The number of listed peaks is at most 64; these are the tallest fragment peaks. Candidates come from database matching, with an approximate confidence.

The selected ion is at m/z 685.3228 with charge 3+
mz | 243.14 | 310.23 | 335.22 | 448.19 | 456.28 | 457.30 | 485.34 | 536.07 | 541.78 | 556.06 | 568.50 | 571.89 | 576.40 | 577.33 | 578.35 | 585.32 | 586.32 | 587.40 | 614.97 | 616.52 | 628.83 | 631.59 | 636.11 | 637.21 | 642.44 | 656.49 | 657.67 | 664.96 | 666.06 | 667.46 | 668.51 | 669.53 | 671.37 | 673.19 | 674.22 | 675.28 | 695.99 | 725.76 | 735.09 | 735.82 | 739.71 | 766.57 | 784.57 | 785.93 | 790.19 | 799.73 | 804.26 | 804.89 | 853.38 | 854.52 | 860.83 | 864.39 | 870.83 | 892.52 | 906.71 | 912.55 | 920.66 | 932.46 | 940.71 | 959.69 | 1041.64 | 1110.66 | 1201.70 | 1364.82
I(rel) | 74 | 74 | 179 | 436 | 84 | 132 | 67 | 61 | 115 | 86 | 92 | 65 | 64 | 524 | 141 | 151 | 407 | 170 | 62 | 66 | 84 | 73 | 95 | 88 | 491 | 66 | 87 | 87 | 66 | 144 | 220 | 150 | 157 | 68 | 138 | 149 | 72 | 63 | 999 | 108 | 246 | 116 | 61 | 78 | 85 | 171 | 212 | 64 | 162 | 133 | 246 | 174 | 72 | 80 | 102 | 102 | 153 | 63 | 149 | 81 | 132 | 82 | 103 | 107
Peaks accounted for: 335.22: y2 +C[Carbamidomethyl]R, 448.19: y3 +L, 577.33: y4 +E, 853.38: y6 +YL, 571.89: y8++ +EC[Carbamidomethyl], 636.11: y9++ +Q, 735.09: y11++ +PT, 799.73: y12++ +E, 920.66: y14++ +LE, 457.30: b4, 586.32: b5 +E, 784.57: b7 +PT, 912.55: b8 +Q, 1041.64: b9 +E, 1201.70: b10 +C[Carbamidomethyl], 739.71: b12++ +YL, 804.26: b13++ +E, 860.83: b14++ +L, 940.71: b15++ +C[Carbamidomethyl], 725.76: y11-H2O++, 310.23: b3-H2O, 578.35: y4 iso1, 587.40: b5 iso1
Best match: LTLEEPTQEC[Carbamidomethyl]YLELC[Carbamidomethyl]R (prob. 99%)
Modified residues: carbamidomethylation on C10 and carbamidomethylation on C15
Molecular formula: C87H140N22O31S2
Theoretical neutral mass: 2052.9496 Da
Matched intensity: 53%
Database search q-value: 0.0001
Protein: Large ribosomal subunit protein uL4m (Tb11.02.3810, Q385G8)
Protein positions: 134-149
Taxon: Trypanosoma brucei
Stretches of unproven order: L1-T2, L3-E4, P6-T7, Y11-L12

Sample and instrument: The analysed material came from Trypanosoma brucei brucei TREU927. Recorded for this sample: strain: TREU927; material: affinity-purified mitoribosomal small subunit assembly intermediate. Digestion: trypsin. Note that the instrument was LTQ Orbitrap Elite. Fragments were measured at unit resolution, so match them within 0.5 m/z.